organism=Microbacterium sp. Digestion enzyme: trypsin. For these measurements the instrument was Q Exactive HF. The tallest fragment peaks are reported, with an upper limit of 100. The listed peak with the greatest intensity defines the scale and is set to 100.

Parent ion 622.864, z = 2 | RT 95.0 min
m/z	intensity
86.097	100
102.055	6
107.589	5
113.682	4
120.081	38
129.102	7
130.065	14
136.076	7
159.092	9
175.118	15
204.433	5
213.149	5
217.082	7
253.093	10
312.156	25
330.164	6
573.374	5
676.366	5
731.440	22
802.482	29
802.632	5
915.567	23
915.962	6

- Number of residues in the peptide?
  Residue count: 12.

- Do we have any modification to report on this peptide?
  No modification to report.

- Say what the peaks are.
  y1+ (175.118) | y5+ (573.374) | y7+ (731.440) | y8+ (802.482) | y9+ (915.567) | b2+ (217.082) | b3+ (330.164) | b3-H2O+ (312.156) | Imm-L/I (86.097)

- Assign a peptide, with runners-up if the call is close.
  DTILASALSVVR
Confidence: 99%

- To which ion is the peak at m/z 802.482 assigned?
  m/z 802.482 is labelled y8+, which refers to the last 8 residues (ASALSVVR), charge 1+.

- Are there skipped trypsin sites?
  The peptide contains none.

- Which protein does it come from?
  PTS sugar transporter subunit IIA (NMQ05_06300, A0ACD4B9W2, Microbacterium maritypicum), residues 69 to 80; number of other genes with the same peptide: 1.